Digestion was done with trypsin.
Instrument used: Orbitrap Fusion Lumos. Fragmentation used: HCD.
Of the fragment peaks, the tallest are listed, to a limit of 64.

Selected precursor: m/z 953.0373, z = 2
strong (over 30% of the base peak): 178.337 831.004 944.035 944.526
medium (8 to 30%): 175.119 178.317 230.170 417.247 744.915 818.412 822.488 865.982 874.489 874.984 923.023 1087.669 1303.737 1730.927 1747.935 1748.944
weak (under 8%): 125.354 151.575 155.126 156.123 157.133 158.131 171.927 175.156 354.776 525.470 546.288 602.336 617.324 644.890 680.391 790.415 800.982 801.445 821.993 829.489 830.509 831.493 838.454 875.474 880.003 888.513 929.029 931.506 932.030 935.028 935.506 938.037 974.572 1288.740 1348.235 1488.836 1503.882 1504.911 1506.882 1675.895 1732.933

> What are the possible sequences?
(+42.01)-SDK(+229.16)SELK(+229.16)AELER, near certain

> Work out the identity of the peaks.
175.119 -> y1 +R, 417.247 -> y3 +LE, 546.288 -> y4 +E, 617.324 -> y5 +A, 974.572 -> y6 +K(+229.16), 1087.669 -> y7 +L, 1303.737 -> y9 +SE, 831.004 -> y10++ +K(+229.16), 888.513 -> y11++ +D, 602.336 -> b3 +(+42.01)-SDK(+229.16), 818.412 -> b5 +SE, 931.506 -> b6 +L, 1288.740 -> b7 +K(+229.16), 644.890 -> b7++, 680.391 -> b8++ +A, 1488.836 -> b9 +E, 744.915 -> b9++, 1730.927 -> b11 +LE, 865.982 -> b11++, 821.993 -> y10-H2O++, 822.488 -> y10-NH3++, 880.003 -> y11-NH3++, 790.415 -> a5, 944.035 -> parent-H2O++, 944.526 -> parent-NH3++, 230.170 -> cleaved tag

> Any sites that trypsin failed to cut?
Missed cleavages: 2; C-terminal to K3 and K7.